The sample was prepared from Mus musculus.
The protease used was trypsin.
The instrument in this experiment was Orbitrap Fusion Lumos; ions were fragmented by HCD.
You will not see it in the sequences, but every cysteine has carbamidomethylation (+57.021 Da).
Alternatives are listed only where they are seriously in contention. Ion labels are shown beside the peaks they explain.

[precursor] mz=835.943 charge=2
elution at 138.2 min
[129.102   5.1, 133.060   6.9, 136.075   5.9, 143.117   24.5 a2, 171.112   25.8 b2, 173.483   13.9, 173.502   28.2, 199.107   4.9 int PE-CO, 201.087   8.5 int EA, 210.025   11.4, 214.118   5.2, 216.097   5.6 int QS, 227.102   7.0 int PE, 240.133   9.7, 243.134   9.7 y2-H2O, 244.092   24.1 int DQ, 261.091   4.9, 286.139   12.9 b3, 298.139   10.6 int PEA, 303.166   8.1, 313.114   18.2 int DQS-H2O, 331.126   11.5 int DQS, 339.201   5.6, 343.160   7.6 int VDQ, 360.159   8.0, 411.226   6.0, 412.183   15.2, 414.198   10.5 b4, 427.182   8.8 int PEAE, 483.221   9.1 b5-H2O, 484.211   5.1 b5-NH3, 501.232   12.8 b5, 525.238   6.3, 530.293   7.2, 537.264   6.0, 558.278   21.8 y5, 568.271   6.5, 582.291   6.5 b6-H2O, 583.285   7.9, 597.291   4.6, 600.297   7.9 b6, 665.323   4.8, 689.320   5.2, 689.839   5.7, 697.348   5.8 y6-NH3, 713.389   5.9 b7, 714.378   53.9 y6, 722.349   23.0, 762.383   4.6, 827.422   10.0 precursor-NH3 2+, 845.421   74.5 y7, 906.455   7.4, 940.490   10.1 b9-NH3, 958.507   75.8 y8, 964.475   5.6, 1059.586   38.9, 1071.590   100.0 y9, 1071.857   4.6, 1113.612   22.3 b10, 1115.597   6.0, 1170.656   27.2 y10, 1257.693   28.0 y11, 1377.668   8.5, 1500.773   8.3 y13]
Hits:
1. AVDQSVLLMRPEAEL 0.99
Formula: C72H123N19O24S
Monoisotopic mass: 1669.8709 Da
Species: Bos taurus
Neutral mass: 1669.871 Da
Order not shown by the fragments: A1-V2, P11-L15